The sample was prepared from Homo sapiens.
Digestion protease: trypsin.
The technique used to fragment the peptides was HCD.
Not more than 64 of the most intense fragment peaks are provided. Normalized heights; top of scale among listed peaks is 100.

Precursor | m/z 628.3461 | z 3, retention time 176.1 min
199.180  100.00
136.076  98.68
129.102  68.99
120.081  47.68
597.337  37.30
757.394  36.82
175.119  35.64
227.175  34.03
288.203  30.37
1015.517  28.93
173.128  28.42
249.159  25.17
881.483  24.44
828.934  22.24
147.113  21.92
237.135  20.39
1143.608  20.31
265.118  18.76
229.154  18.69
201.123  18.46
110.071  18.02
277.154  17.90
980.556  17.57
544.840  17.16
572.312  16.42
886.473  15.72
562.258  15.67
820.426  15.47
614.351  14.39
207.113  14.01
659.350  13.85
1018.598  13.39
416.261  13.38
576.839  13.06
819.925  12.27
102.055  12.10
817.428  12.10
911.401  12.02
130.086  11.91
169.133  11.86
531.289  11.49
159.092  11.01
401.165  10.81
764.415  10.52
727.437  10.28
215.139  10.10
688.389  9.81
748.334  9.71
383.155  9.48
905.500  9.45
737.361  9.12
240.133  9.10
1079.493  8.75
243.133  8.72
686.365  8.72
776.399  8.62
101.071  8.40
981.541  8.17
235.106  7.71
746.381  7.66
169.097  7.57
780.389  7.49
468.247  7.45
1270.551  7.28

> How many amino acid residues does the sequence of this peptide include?
16 residues.

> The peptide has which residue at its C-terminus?
R, that is, arginine.

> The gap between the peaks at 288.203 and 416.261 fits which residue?
Here the gap is 128.058, a match for glutamine (Q) with its residue mass of 128.059.

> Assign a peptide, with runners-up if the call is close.
LIEGVDIKENLQDQIR
Conf.: 99%
Also possible: -

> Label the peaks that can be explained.
101.071 Imm-Q, 102.055 Imm-E, 175.119 y1, 199.180 a2, 227.175 b2, 288.203 y2, 401.165 int EGVD, 416.261 y3, 531.289 y4, 572.312 y9²⁺, 659.350 y5, 686.365 y11²⁺, 764.415 y13²⁺, 819.925 y14-H2O²⁺, 820.426 y14-NH3²⁺, 828.934 y14²⁺, 886.473 y7, 1015.517 y8, 1143.608 y9

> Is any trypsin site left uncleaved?
Yes: after K8 (1 in all).

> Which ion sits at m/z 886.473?
The peak at m/z 886.473 belongs to y7, i.e. the last 7 residues (NLQDQIR), charge 1+.

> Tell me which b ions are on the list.
b2.